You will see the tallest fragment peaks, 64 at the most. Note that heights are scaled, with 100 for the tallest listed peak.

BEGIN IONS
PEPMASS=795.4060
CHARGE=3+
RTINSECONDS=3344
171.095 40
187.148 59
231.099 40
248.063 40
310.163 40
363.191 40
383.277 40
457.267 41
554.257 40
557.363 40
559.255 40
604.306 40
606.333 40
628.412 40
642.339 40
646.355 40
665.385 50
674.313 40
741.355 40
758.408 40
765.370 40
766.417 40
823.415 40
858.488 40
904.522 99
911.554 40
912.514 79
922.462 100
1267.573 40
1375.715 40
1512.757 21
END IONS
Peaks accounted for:
y5 557.363
y6 628.412
y8 904.522
b6 823.415
b7 922.462
b10 1267.573
Top hit: RFVC(cam)M(ox)LVTEDNVFEAPTLVK
Reliability: 60%
Lower-ranked matches: RFVC(cam)M(ox)LVTEDNVFEAPTIVK (25%)
Precursor neutral mass: 2383.196 Da

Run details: The enzyme used for digestion was trypsin.